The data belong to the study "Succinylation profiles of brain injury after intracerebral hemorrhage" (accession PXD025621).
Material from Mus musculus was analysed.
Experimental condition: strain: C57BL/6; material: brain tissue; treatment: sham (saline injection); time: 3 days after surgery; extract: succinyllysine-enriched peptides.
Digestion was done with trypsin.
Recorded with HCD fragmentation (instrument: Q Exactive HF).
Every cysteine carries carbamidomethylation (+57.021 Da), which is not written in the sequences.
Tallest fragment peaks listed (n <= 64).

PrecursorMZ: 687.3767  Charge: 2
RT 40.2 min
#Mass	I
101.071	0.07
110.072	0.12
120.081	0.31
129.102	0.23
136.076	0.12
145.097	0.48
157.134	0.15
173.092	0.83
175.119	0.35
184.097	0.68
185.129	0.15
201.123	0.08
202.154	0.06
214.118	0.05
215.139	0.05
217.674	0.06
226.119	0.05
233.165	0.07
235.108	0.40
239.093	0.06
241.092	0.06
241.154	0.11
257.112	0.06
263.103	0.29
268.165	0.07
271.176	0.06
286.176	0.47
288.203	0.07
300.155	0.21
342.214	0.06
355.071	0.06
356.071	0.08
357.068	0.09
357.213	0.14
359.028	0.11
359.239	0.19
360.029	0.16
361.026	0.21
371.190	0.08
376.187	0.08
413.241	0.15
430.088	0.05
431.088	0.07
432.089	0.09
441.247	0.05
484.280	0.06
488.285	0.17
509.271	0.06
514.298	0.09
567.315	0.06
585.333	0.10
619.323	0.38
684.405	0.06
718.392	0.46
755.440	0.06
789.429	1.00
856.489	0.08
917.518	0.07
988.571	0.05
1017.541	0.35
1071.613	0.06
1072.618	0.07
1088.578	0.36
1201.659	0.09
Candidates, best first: {"TALAK[+100.0160]AVMEALR": "99%"}
Modifications: succinylation on K5
Mass error: +0.3 ppm
Explained intensity: 58%
Backbone bonds with an ion: 10 of 11
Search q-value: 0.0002
Protein: Leucine-rich PPR motif-containing protein, mitochondrial (Lrpprc, Q6PB66)
Protein's organism: Mus musculus
Observed mass: 1372.739 Da
Peak annotations:
- a2+, 145.097
- internal AL-CO, 157.134
- b2+, 173.092
- y1+, 175.119
- internal AL, 185.129
- b3-H2O+, 268.165
- y2-NH3+, 271.176
- b3+, 286.176
- y2+, 288.203
- internal AK[+100.0160], 300.155
- y3-NH3+, 342.214
- b4+, 357.213
- y3+, 359.239
- internal AK[+100.0160]A, 371.190
- internal LAK[+100.0160], 413.241
- internal ALAK[+100.0160], 484.280
- y4+, 488.285
- y8++, 509.271
- b5-H2O+, 567.315
- y5+, 619.323
- y6+, 718.392
- y7+, 789.429
- y8+, 1017.541
- y9+, 1088.578
- y10+, 1201.659
Probable co-eluting peptide: DFLAGGVAAAISKTAVAPIER/3 at m/z 686.39, with b2+ 263.103, b3+ 376.187, y4+ 514.298, y5+ 585.333, y6+ 684.405, y7+ 755.440, y8+ 856.489, y10+ 1071.613